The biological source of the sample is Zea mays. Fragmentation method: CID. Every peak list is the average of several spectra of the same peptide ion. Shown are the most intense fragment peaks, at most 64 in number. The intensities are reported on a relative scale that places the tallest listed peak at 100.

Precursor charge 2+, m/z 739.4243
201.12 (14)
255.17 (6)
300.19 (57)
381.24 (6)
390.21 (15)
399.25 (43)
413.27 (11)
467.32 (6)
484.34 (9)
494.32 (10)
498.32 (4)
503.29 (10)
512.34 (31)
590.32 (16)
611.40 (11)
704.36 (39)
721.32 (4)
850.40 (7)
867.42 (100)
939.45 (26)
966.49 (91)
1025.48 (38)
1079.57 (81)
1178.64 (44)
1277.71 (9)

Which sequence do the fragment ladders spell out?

Precursor m/z 739.4243, charge 2+, neutral mass 1476.834 Da.

Here is the y series, read from the C-terminus and starting from water plus a proton (19.018):
y 390.21: +371.19 = a gap that this step does not resolve
y 503.29: +113.08 = L/I
y 590.32: +87.03 = S
y 704.36: +114.04 = N
y 867.42: +163.06 = Y
y 966.49: +99.07 = V
y 1079.57: +113.08 = L/I
y 1178.64: +99.07 = V
y 1277.71: +99.07 = V
Remaining mass between the last y ion and MH+: 200.13 = perhaps L/I + S, or T + V (order unknown)

The b-ion series, read from the N-terminus, with a start of 1.007 (one proton):
b2 201.12: +200.11 = perhaps L/I + S, or T + V (order unknown)
b3 300.19: +99.07 = V
b4 399.25: +99.06 = V
b5 512.34: +113.09 = L/I
b6 611.40: +99.06 = V

From these steps alone: <gap 200.11>VVLVYNSL<gap 371.19>. L = Leu or Ile.

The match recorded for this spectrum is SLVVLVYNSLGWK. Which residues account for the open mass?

SL accounts for the 200.11 gap (calc. 200.116).
GWK accounts for the 371.19 gap (calc. 371.196).
Whole peptide: calculated 1476.834 Da, measured 1476.834.

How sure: 0.99
What each peak is: y3 +GWK = 390.21, y4 +L = 503.29, y5 +S = 590.32, y6 +N = 704.36, y7 +Y = 867.42, y8 +V = 966.49, y9 +L = 1079.57, y10 +V = 1178.64, y11 +V = 1277.71, b2 +SL = 201.12, b3 +V = 300.19, b4 +V = 399.25, b5 +L = 512.34, b6 +V = 611.40, y7-NH3 = 850.40, b4-H2O = 381.24, b5-H2O = 494.32, a5 = 484.34